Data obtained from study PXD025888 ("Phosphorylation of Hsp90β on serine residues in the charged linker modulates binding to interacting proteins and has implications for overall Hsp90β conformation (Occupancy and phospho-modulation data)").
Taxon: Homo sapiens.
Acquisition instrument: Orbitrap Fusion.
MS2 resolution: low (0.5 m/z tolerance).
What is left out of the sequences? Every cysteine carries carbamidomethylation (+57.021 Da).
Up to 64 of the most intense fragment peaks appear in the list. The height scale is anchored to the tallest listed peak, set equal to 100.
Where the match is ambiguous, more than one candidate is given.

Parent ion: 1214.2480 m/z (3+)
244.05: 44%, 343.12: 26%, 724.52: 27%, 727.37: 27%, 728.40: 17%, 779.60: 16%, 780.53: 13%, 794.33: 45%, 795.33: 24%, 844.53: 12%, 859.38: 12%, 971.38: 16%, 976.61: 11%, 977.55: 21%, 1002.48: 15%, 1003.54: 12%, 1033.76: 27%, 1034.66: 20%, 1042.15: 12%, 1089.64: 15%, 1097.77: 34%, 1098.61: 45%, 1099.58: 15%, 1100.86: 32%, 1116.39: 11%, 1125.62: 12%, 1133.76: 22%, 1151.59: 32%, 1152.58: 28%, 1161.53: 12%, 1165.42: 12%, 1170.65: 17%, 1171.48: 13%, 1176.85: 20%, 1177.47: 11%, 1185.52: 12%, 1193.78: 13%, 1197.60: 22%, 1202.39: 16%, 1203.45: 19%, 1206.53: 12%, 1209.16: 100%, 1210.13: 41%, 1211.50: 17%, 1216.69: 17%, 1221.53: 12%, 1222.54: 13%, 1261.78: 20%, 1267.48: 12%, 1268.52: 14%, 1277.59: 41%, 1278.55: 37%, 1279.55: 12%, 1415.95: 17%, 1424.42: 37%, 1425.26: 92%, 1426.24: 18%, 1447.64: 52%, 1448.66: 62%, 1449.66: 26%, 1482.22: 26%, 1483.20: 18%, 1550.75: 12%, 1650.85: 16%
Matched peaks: nothing assigned
Match: none found